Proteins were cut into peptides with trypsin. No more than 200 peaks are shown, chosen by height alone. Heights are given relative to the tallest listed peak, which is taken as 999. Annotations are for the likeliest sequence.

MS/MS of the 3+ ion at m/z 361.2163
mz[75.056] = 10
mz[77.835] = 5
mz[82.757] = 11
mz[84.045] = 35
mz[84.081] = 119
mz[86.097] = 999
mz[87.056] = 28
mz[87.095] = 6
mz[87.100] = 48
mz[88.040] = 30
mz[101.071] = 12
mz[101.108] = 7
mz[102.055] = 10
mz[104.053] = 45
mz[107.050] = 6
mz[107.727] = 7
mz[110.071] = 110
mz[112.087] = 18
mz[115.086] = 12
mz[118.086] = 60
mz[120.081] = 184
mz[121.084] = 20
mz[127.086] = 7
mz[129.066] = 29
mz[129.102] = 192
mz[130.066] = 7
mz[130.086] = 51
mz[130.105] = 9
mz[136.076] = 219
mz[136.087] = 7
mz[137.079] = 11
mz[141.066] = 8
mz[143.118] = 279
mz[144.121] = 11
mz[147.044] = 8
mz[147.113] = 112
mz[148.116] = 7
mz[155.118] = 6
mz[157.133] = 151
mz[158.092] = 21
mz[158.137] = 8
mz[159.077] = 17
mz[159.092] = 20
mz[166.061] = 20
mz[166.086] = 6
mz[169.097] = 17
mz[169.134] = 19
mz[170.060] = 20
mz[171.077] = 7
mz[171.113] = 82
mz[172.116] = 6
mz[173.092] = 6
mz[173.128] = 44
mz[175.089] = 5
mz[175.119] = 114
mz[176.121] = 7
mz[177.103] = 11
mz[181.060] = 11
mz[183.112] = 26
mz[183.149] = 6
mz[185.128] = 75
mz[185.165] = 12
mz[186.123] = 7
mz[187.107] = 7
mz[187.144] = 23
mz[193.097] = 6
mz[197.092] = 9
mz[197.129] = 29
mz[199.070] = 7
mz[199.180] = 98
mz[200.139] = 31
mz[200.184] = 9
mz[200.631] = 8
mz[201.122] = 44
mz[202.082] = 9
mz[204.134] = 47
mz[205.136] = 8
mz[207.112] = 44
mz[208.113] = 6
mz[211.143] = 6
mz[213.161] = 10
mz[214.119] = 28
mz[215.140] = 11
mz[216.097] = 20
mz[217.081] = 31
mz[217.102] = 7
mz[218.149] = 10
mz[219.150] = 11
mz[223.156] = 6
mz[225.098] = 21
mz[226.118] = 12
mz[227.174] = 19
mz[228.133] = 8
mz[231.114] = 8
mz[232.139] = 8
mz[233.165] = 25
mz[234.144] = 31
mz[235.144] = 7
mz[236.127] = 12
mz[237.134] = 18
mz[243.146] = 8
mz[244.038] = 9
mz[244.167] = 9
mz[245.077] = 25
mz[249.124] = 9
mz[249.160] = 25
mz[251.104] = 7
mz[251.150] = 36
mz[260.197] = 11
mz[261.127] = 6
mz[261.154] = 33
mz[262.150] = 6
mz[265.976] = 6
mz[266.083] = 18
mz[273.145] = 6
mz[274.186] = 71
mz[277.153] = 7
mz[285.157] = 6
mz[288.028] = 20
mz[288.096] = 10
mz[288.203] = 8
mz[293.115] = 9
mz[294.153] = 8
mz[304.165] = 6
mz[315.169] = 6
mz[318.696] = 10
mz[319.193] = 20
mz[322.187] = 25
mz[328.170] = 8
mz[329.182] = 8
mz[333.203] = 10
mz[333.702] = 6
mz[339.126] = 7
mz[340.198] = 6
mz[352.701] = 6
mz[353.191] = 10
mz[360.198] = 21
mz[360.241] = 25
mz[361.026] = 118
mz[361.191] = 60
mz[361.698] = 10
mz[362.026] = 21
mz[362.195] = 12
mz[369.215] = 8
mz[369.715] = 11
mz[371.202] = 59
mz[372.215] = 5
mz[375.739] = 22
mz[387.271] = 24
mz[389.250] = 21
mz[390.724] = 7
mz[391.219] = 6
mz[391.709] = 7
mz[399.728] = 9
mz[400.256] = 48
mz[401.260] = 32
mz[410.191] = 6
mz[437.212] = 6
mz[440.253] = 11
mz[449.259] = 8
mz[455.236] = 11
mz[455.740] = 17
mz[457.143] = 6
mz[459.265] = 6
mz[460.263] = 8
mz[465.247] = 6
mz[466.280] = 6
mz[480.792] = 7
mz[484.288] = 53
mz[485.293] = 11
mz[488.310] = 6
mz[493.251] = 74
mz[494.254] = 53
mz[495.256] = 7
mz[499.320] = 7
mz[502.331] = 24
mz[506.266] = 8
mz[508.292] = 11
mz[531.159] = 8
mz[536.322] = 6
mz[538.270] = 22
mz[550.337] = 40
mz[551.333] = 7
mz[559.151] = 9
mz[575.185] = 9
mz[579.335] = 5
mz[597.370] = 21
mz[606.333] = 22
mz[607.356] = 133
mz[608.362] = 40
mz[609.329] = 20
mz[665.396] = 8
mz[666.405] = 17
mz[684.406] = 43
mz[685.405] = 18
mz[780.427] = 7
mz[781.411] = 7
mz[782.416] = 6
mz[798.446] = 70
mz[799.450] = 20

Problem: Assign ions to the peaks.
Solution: 147.113 -> y1, 234.144 -> y2, 371.202 -> y3, 484.288 -> y4, 597.370 -> y5, 684.406 -> y6, 798.446 -> y7, 399.728 -> y7++, 449.259 -> y8++, 185.128 -> b2, 129.102 -> y1-H2O, 130.086 -> y1-NH3, 353.191 -> y3-H2O, 177.103 -> y3-H2O++, 466.280 -> y4-H2O, 780.427 -> y7-H2O, 781.411 -> y7-NH3, 390.724 -> y7-H2O++, 440.253 -> y8-H2O++, 459.265 -> b9-H2O++, 157.133 -> a2, 285.157 -> int AVN, 84.081 -> Imm-K-NH3, 86.097 -> Imm-L/I, 87.056 -> Imm-N, 101.108 -> Imm-K, 110.071 -> Imm-H, 87.100 -> Imm-L/I iso1, 130.105 -> y1-H2O iso1, 148.116 -> y1 iso1, 158.137 -> a2 iso1, 485.293 -> y4 iso1, 685.405 -> y6 iso1, 782.416 -> y7-NH3 iso1, 799.450 -> y7 iso1

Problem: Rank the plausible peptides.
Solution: LAVNSIIHSK
Match confidence: almost certain

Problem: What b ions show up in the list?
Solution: b2.

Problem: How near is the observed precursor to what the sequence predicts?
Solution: A theoretical m/z of 361.2170 puts the error at -1.9 ppm.

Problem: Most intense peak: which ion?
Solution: The m/z 86.097 peak is Imm-L/I, meaning the immonium ion of leucine or isoleucine.